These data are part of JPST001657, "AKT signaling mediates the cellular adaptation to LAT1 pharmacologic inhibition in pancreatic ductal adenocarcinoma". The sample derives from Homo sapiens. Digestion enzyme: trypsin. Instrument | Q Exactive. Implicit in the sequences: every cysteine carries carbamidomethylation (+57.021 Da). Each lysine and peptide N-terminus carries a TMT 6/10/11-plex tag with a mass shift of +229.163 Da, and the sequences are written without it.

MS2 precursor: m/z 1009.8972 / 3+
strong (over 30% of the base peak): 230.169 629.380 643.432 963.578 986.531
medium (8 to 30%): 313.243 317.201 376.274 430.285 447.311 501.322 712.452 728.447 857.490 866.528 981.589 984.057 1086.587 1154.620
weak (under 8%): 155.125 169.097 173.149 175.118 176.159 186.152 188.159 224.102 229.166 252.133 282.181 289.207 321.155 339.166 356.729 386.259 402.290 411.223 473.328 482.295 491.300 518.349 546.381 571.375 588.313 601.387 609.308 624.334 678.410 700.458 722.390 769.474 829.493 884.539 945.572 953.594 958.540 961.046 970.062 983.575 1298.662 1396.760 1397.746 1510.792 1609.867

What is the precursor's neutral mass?
3026.670 Da [(m/z − 1.00728) × 3].

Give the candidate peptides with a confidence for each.
SLAQVEEPAIENVKPPGS(+79.97)PVAK (prob. 99%)

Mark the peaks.
* 169.097 = int(PA)
* 230.169 = tag ion
* 252.133 = int(PPG)
* 282.181 = int(PAI)
* 289.207 = a1
* 317.201 = b1
* 356.729 = y5-H3PO4++
* 376.274 = y1
* 402.290 = a2
* 411.223 = int(EPAI)
* 430.285 = b2
* 447.311 = y2
* 473.328 = a3
* 482.295 = y8-H3PO4++
* 501.322 = b3
* 546.381 = y3
* 571.375 = int(NVK)
* 601.387 = a4
* 624.334 = int(PAIENV)
* 629.380 = b4
* 643.432 = y4
* 700.458 = a5
* 712.452 = y5-H3PO4
* 728.447 = b5
* 769.474 = y6-H3PO4
* 829.493 = a6
* 857.490 = b6
* 866.528 = y7-H3PO4
* 958.540 = a7
* 963.578 = y8-H3PO4
* 984.057 = b14++
* 986.531 = b7
* 1154.620 = b9
* 1510.792 = b12
* 1609.867 = b13

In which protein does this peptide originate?
DNA helicase MCM9 (MCM9, Q9NXL9), residues 898 to 919.

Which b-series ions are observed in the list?
b1, b2, b3, b4, b5, b6, b7, b9, b12, b13 and b14.

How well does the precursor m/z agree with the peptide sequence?
From the calculated m/z, 1009.8960, an error of +1.2 ppm follows.